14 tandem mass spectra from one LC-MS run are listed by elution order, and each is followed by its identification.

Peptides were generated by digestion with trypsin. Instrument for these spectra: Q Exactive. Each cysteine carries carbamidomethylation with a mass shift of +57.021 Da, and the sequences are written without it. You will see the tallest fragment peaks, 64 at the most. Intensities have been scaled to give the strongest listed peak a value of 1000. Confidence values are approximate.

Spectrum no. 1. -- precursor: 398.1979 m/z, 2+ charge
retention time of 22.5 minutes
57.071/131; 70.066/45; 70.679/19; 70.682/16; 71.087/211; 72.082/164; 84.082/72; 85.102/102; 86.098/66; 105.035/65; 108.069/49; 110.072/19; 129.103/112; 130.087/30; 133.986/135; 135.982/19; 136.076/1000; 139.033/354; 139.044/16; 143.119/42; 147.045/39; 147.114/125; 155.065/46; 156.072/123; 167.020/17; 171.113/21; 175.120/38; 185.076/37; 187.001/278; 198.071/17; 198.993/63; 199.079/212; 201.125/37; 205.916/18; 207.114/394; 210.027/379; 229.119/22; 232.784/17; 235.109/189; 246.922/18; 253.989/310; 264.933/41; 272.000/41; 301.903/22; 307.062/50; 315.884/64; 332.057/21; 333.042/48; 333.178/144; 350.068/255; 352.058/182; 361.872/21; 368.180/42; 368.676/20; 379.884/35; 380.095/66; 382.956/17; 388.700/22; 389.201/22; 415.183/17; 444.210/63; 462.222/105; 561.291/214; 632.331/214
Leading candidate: YAVEGEK
Estimated confidence: 99%
Formula: C35H54N8O13; Precursor error: +0.3 ppm
Fragment annotation: 72.08 = Imm-V; 84.08 = Imm-K-NH3; 129.10 = y1-H2O; 130.09 = y1-NH3; 136.08 = Imm-Y; 147.11 = y1; 207.11 = a2; 235.11 = b2; 333.18 = y3; 415.18 = internal VEGE; 444.21 = y4-H2O; 462.22 = y4; 561.29 = y5; 632.33 = y6

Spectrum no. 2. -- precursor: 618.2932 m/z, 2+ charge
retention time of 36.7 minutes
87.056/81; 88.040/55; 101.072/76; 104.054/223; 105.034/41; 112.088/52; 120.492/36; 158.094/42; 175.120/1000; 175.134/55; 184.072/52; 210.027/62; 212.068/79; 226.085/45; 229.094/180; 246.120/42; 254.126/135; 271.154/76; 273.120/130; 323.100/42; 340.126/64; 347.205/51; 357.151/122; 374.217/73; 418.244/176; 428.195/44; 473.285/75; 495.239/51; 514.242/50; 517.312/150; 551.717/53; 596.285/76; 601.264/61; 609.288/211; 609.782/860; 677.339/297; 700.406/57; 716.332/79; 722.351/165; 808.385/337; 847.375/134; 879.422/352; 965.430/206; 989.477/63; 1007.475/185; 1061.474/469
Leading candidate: NRNETTMVDR
Estimated confidence: 99%
Formula: C47H82N18O19S; Precursor error: -0.5 ppm
Fragment annotation: 87.06 = a1; 88.04 = Imm-D; 104.05 = Imm-M; 112.09 = Imm-R-NH3; 158.09 = y1-NH3; 175.12 = y1; 254.13 = b2-NH3; 271.15 = b2; 273.12 = y2-NH3; 514.24 = b4; 609.29 = p-H2O++; 609.78 = p-NH3++; 716.33 = b6; 722.35 = y6; 847.38 = b7; 965.43 = y8; 1061.47 = b9

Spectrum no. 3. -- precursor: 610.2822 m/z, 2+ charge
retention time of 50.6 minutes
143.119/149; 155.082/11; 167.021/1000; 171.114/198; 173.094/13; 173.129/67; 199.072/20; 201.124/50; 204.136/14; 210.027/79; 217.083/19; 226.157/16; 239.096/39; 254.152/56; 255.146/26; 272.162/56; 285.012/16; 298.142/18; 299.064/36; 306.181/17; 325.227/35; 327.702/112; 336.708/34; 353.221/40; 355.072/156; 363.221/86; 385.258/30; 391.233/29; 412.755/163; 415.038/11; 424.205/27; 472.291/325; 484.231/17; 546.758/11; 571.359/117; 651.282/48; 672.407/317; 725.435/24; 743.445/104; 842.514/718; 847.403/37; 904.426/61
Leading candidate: ESVGPVSNMDGK
Estimated confidence: 90%
Formula: C49H82N14O20S; Precursor error: -4.3 ppm
Fragment annotation: 199.07 = b2-H2O; 204.14 = y2; 217.08 = b2; 298.14 = b3-H2O; 424.21 = y8++; 651.28 = y6; 847.40 = y8; 904.43 = y9

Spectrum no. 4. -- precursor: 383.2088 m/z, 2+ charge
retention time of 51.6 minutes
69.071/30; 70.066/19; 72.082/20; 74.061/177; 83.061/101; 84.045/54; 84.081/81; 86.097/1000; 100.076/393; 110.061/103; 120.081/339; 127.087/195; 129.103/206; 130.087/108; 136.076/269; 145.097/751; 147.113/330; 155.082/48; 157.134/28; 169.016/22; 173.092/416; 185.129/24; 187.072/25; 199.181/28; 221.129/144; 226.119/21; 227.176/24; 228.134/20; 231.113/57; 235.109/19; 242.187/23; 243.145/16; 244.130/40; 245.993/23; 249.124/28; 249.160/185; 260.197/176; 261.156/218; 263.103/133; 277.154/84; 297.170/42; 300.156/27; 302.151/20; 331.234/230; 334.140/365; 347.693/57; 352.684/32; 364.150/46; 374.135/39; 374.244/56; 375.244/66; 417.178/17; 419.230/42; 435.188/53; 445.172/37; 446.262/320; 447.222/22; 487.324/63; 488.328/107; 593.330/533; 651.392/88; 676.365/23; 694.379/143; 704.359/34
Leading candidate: ATFDALK
Estimated confidence: 90%
Formula: C35H56N8O11; Precursor error: -5.0 ppm
Fragment annotation: 74.06 = Imm-T; 84.08 = Imm-K-NH3; 86.10 = Imm-L/I; 120.08 = Imm-F; 129.10 = y1-H2O; 130.09 = y1-NH3; 145.10 = a2; 147.11 = y1; 155.08 = b2-H2O; 157.13 = internal AL-CO; 173.09 = b2; 185.13 = internal AL; 187.07 = internal DA; 221.13 = internal TF-CO; 231.11 = internal TF-H2O; 235.11 = internal FD-CO; 242.19 = y2-H2O; 249.12 = internal TF; 260.20 = y2; 263.10 = internal FD; 297.17 = y5++; 300.16 = internal DAL; 302.15 = b3-H2O; 331.23 = y3; 334.14 = internal FDA; 347.69 = y6++; 364.15 = internal TFD; 417.18 = b4-H2O; 435.19 = b4; 446.26 = y4; 447.22 = internal FDAL; 593.33 = y5; 676.37 = y6-H2O; 694.38 = y6

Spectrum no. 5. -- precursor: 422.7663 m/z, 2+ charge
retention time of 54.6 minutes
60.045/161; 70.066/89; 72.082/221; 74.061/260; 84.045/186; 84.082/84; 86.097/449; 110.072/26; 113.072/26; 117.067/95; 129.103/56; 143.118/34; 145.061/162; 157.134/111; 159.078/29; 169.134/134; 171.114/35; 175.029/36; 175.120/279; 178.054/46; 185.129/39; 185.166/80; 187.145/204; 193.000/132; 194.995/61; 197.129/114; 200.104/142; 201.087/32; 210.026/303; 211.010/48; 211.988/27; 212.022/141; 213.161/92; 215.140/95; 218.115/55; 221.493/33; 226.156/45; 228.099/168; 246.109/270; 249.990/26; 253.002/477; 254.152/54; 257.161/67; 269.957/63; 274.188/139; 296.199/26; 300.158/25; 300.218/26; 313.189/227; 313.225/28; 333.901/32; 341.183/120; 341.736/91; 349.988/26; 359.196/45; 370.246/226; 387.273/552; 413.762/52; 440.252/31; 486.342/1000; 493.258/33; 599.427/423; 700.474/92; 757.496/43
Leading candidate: SGTLVLVR
Estimated confidence: 99%
Formula: C37H69N11O11; Precursor error: +0.3 ppm
Fragment annotation: 60.05 = a1; 72.08 = Imm-V; 74.06 = Imm-T; 86.10 = Imm-L/I; 117.07 = a2; 145.06 = b2; 159.08 = internal GT; 175.12 = y1; 185.17 = internal LV-CO; 187.15 = internal TL-CO; 197.13 = internal TL-H2O; 213.16 = internal LV; 215.14 = internal TL; 218.12 = a3; 228.10 = b3-H2O; 246.11 = b3; 257.16 = y2-NH3; 274.19 = y2; 300.22 = y5++; 341.18 = b4-H2O; 341.74 = y6-H2O++; 359.20 = b4; 370.25 = y3-NH3; 387.27 = y3; 413.76 = p-H2O++; 440.25 = b5-H2O; 486.34 = y4; 599.43 = y5; 700.47 = y6; 757.50 = y7

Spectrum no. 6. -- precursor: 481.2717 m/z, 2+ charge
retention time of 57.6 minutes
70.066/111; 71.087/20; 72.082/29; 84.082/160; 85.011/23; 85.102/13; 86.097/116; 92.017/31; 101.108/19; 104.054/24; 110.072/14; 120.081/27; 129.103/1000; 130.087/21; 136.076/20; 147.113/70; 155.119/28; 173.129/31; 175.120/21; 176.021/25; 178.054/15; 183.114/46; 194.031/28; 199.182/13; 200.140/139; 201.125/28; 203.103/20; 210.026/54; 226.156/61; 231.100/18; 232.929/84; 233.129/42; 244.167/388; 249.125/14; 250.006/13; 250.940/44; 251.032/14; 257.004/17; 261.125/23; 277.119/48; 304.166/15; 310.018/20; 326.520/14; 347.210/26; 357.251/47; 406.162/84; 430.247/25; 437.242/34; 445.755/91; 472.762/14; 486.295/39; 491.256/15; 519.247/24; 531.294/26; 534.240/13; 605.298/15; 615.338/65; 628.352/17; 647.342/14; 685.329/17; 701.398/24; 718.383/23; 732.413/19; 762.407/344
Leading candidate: AKFEELPK
Estimated confidence: 99%
Formula: C45H72N10O13; Precursor error: +0.8 ppm
Fragment annotation: 70.07 = Imm-P; 84.08 = Imm-K-NH3; 86.10 = Imm-L/I; 101.11 = Imm-K; 120.08 = Imm-F; 129.10 = y1-H2O; 130.09 = y1-NH3; 147.11 = y1; 183.11 = b2-NH3; 200.14 = b2; 226.16 = y2-H2O; 244.17 = y2; 249.13 = internal FE-CO; 277.12 = internal FE; 347.21 = b3; 357.25 = y3; 406.16 = internal FEE; 437.24 = y7-NH3++; 445.76 = y7++; 472.76 = p-NH3++; 486.30 = y4; 519.25 = internal FEEL; 605.30 = b5; 615.34 = y5; 718.38 = b6; 762.41 = y6

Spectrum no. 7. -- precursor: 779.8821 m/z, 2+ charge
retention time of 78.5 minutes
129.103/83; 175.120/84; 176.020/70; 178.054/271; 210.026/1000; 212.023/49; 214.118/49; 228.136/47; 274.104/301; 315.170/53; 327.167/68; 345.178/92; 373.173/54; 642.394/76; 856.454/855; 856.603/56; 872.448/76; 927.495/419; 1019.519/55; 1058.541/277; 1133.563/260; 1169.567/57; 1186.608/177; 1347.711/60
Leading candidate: TDGVQMAPEAIEAAR
Estimated confidence: 90%
Formula: C64H107N19O24S; Precursor error: +2.5 ppm
Fragment annotation: 175.12 = y1; 228.14 = internal VQ; 274.10 = b3; 345.18 = a4; 373.17 = b4; 856.45 = y8; 927.50 = y9; 1058.54 = y10; 1169.57 = y11-NH3; 1186.61 = y11

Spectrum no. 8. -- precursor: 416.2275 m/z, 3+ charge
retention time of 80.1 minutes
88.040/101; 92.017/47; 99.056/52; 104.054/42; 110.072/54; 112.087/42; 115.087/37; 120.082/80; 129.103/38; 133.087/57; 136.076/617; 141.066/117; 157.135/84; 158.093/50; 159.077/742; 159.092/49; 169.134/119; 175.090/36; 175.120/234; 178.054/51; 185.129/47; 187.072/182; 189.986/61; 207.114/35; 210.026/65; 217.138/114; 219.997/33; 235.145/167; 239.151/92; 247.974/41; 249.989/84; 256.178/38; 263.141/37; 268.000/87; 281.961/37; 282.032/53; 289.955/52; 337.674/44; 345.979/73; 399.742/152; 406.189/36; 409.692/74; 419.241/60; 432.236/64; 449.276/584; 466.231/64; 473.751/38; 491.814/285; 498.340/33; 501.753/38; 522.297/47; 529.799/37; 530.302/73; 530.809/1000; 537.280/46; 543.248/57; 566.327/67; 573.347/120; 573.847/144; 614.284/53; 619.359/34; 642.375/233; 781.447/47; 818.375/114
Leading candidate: DAYVRPIAWR
Estimated confidence: 99%
Formula: C58H87N17O14; Precursor error: -0.9 ppm
Fragment annotation: 88.04 = a1; 112.09 = Imm-R-NH3; 136.08 = Imm-Y; 157.14 = internal IA-CO; 158.09 = y1-NH3; 159.08 = a2; 159.09 = Imm-W; 175.12 = y1; 185.13 = internal IA; 187.07 = b2; 235.15 = internal YV-CO; 256.18 = internal VR; 263.14 = internal YV; 399.74 = y6++; 419.24 = internal YVR; 432.24 = y3; 449.28 = y7++; 522.30 = y8-NH3++; 530.81 = y8++; 566.33 = y9++; 642.38 = y5; 781.45 = y6-NH3

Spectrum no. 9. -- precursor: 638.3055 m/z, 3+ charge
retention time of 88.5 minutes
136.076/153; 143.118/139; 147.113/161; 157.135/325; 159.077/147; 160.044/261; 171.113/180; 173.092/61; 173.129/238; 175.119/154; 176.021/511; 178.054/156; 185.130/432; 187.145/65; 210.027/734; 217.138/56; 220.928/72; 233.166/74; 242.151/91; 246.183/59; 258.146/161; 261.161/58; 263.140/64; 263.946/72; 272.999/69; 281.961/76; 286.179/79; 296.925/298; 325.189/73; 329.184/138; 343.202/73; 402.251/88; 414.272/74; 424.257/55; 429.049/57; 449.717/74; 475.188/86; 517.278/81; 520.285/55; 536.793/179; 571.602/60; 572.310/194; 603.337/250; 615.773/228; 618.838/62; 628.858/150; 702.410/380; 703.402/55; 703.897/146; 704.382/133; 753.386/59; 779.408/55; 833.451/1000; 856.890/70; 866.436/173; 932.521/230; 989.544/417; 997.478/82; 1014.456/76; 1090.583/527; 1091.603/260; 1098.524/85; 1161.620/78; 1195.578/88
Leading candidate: SIHDQHPTMSYVDLNR
Estimated confidence: 90%
Formula: C81H125N25O27S; Precursor error: +2.6 ppm
Fragment annotation: 136.08 = Imm-Y; 173.13 = a2; 175.12 = y1; 402.25 = y3; 449.72 = b8-H2O++; 517.28 = y4; 571.60 = y14+++; 779.41 = y6; 856.89 = y14++; 866.44 = y7; 997.48 = y8; 1098.52 = y9; 1195.58 = y10

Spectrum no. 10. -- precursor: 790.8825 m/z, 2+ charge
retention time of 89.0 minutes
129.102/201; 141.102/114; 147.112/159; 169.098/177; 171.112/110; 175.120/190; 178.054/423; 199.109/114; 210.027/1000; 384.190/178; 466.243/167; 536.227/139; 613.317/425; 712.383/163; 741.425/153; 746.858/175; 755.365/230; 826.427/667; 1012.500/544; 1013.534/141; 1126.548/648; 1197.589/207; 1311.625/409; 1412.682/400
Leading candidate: APTNANWNVFYQR
Estimated confidence: 99%
Formula: C72H101N21O20; Precursor error: -1.7 ppm
Fragment annotation: 141.10 = a2; 169.10 = b2; 171.11 = internal PT-CO; 175.12 = y1; 199.11 = internal PT; 384.19 = b4; 466.24 = y3; 613.32 = y4; 712.38 = y5; 746.86 = y12-NH3++; 755.37 = y12++; 826.43 = y6; 1012.50 = y7; 1126.55 = y8; 1197.59 = y9; 1311.63 = y10; 1412.68 = y11

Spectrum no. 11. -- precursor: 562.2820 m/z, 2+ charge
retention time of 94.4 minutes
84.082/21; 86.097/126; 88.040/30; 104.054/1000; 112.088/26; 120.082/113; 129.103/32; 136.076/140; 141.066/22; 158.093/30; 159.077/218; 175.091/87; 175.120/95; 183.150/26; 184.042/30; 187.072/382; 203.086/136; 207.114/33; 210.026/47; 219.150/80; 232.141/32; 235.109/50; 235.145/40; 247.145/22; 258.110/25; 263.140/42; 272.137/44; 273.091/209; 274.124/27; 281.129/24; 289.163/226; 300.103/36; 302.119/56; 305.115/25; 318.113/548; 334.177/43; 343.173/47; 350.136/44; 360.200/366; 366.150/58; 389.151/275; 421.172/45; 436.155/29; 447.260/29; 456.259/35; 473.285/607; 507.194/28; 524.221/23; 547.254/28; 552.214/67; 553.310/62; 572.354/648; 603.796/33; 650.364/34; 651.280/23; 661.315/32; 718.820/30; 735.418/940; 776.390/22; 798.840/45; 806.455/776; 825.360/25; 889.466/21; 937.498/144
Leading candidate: DAMAYVLAGGR
Estimated confidence: 99%
Formula: C48H78N14O15S; Precursor error: +0.2 ppm
Fragment annotation: 86.10 = Imm-L/I; 88.04 = a1; 104.05 = Imm-M; 112.09 = Imm-R-NH3; 136.08 = Imm-Y; 158.09 = y1-NH3; 159.08 = a2; 175.09 = internal AM-CO; 175.12 = y1; 187.07 = b2; 203.09 = internal AM; 207.11 = internal AY-CO; 232.14 = y2; 235.11 = internal AY; 235.15 = internal YV-CO; 263.14 = internal YV; 272.14 = y3-NH3; 274.12 = internal AMA; 289.16 = y3; 300.10 = b3-H2O; 318.11 = b3; 334.18 = internal AYV; 343.17 = y4-NH3; 360.20 = y4; 366.15 = internal MAY; 389.15 = b4; 447.26 = internal AYVL; 456.26 = y5-NH3; 473.29 = y5; 524.22 = a5; 552.21 = b5; 572.35 = y6; 651.28 = b6; 735.42 = y7; 806.46 = y8; 937.50 = y9

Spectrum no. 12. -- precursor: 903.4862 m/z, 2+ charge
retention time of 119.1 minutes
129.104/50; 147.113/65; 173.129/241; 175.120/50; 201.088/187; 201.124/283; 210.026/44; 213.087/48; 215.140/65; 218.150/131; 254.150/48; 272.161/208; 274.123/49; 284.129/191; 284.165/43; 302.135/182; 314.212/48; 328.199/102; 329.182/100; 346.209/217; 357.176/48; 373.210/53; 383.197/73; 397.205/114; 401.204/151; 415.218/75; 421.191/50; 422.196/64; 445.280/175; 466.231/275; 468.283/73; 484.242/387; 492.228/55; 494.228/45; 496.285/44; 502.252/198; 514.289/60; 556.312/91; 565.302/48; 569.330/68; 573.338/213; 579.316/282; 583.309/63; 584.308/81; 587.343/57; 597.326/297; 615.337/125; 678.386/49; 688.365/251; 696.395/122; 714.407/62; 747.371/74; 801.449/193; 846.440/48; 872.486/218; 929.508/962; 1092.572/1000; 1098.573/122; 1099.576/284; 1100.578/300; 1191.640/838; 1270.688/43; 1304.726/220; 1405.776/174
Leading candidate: SIAETIVYGALDQVQAK
Estimated confidence: 99%
Formula: C80H132N20O27; Precursor error: +0.4 ppm
Fragment annotation: 129.10 = y1-H2O; 147.11 = y1; 173.13 = a2; 201.09 = internal AE; 201.12 = b2; 215.14 = internal TI; 218.15 = y2; 254.15 = b3-H2O; 272.16 = b3; 302.14 = internal AET; 328.20 = y3-H2O; 329.18 = y3-NH3; 346.21 = y3; 357.18 = internal LDQ; 373.21 = a4; 383.20 = b4-H2O; 401.20 = b4; 415.22 = internal IAET; 445.28 = y4; 484.24 = b5-H2O; 502.25 = b5; 556.31 = y5-NH3; 573.34 = y5; 587.34 = a6; 597.33 = b6-H2O; 615.34 = b6; 688.37 = y6; 696.40 = b7-H2O; 714.41 = b7; 801.45 = y7; 872.49 = y8; 929.51 = y9; 1092.57 = y10; 1191.64 = y11; 1304.73 = y12; 1405.78 = y13

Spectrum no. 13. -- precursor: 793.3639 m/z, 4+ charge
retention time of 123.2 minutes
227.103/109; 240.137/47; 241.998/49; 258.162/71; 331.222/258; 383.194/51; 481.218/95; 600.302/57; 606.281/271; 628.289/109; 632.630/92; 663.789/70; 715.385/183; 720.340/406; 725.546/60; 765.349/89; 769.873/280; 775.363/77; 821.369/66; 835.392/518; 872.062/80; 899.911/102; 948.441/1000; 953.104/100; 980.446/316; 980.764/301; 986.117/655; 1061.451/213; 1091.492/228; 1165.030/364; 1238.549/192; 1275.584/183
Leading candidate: TLTGANHFFGNDPEMVIDECAEYLDRR
Estimated confidence: 90%
Formula: C136H204N38O46S2; Precursor error: +1.0 ppm
Fragment annotation: 227.10 = internal PE; 331.22 = y2; 606.28 = y9++; 632.63 = y15+++; 663.79 = y10++; 720.34 = y11++; 769.87 = y12++; 835.39 = y13++; 899.91 = y14++; 948.44 = y15++; 980.45 = b18++; 986.12 = y25+++; 1091.49 = y18++; 1165.03 = y19++; 1238.55 = y20++; 1275.58 = b12

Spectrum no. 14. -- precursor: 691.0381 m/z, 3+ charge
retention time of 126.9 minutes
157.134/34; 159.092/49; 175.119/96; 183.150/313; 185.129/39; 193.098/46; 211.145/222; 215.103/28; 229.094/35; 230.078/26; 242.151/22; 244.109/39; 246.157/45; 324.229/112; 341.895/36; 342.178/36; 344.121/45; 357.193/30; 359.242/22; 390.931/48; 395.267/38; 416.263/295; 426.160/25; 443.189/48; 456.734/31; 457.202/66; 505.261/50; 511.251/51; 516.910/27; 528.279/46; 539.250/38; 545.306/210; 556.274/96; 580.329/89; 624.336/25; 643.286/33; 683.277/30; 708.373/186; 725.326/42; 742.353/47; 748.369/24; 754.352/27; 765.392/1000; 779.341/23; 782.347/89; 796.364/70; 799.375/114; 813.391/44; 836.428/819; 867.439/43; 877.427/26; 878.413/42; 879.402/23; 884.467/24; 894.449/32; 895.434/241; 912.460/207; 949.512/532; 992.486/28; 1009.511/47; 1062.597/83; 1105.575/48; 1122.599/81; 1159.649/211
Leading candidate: VDNNLWGLPILAGYEGLAR
Estimated confidence: 99%
Formula: C95H147N25O27; Precursor error: +1.3 ppm
Fragment annotation: 157.13 = internal LA-CO; 159.09 = Imm-W; 175.12 = y1; 183.15 = internal LP-CO; 185.13 = internal LA; 211.15 = internal LP; 215.10 = b2; 229.09 = internal NN; 230.08 = internal DN; 242.15 = internal LAG; 244.11 = internal WG; 246.16 = y2; 324.23 = internal LPI; 342.18 = internal NNL; 344.12 = internal DNN; 357.19 = internal LWG; 359.24 = y3; 395.27 = internal PILA; 416.26 = y4; 426.16 = b4-NH3; 443.19 = b4; 457.20 = internal DNNL; 528.28 = y5-NH3; 539.25 = b5-NH3; 545.31 = y5; 556.27 = b5; 580.33 = y11++; 708.37 = y6; 725.33 = b6-NH3; 742.35 = b6; 748.37 = y7-NH3; 765.39 = y7; 782.35 = b7-NH3; 799.38 = b7; 836.43 = y8; 884.47 = a8; 894.45 = b8-H2O; 895.43 = b8-NH3; 912.46 = b8; 949.51 = y9; 992.49 = b9-NH3; 1009.51 = b9; 1062.60 = y10; 1105.58 = b10-NH3; 1122.60 = b10; 1159.65 = y11